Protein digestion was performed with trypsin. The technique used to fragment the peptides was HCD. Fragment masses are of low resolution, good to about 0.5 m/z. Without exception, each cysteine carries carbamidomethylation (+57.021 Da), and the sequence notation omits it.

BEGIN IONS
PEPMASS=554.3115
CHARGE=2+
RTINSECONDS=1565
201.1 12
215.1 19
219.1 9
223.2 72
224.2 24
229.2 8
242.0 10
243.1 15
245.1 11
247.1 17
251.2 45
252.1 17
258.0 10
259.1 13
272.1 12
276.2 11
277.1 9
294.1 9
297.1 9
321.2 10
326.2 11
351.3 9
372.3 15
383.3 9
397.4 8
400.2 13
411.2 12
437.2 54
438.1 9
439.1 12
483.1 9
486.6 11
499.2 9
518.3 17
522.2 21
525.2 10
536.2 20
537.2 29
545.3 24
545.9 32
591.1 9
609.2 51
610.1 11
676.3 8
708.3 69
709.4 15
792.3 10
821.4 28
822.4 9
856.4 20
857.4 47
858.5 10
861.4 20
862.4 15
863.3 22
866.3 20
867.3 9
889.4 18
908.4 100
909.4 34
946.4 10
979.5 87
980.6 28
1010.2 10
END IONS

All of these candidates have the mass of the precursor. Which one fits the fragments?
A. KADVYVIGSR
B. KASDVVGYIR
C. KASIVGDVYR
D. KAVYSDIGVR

Choice C, KASIVGDVYR. The matched b and y ions number 4 for A, 5 for B, 9 for C and 2 for D.

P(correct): 99%
What each peak is: {"437.2": "y3", "609.2": "y5", "708.3": "y6", "821.4": "y7", "411.2": "y7 2+", "908.4": "y8", "979.5": "y9", "400.2": "b4", "499.2": "b5", "259.1": "a3", "372.3": "a4", "545.3": "prec-H2O 2+", "438.1": "y3 iso1", "610.1": "y5 iso1", "709.4": "y6 iso1", "822.4": "y7 iso1", "909.4": "y8 iso1", "980.6": "y9 iso1"}